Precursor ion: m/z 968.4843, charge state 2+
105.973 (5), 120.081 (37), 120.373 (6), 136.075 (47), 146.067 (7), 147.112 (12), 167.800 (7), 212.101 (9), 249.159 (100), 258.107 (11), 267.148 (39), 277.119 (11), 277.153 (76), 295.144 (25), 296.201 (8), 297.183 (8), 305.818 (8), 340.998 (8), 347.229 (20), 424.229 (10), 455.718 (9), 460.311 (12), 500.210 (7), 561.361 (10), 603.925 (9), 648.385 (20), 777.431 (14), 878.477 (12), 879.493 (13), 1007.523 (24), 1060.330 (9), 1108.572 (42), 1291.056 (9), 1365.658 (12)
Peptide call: YIFFEQTETESTLSLK
How sure: secure
Modified residues: none; Molecular formula: C89H134N18O30; Neutral mass: 1934.954 Da
Marked peaks:
  147.112 y1
  347.229 y3
  460.311 y4
  561.361 y5
  648.385 y6
  777.431 y7
  878.477 y8
  1007.523 y9
  1108.572 y10
  1365.658 y12
  277.153 b2
  424.229 b3
  249.159 a2
  258.107 internal EQ
  267.148 internal FF-CO
  277.119 internal FE
  295.144 internal FF
  120.081 immonium F
  136.075 immonium Y

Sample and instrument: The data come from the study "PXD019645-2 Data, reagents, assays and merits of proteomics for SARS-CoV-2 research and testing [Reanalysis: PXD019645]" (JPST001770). Proteolytic enzyme: trypsin. Mass spectrometer: Orbitrap Fusion Lumos.